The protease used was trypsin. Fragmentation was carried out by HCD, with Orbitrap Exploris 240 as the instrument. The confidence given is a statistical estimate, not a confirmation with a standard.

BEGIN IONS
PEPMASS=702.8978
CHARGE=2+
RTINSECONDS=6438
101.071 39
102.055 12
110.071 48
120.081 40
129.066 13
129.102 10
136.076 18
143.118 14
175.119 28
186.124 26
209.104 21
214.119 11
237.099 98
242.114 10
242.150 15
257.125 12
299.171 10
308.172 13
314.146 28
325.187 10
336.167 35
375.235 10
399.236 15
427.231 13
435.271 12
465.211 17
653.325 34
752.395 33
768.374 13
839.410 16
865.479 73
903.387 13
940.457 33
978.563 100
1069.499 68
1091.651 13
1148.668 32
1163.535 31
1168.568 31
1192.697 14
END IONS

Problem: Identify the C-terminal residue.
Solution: R, that is, arginine.

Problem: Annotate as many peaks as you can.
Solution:
175.119  y1 +R
375.235  y3 +VT
653.325  y5 +YD
752.395  y6 +V
865.479  y7 +L
978.563  y8 +I
1091.651  y9 +I
1148.668  y10 +G
129.066  b2 +GA
257.125  b3 +Q
314.146  b4 +G
427.231  b5 +I
101.071  a2
399.236  a5
299.171  internal-QGI
136.076  Y immonium

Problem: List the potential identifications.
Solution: GAQGIILVYDVTR (secure, 99%)

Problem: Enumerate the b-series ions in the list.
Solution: b2, b3, b4 and b5.

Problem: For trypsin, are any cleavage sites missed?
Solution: No.

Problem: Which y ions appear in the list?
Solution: y1, y3, y5, y6, y7, y8, y9 and y10.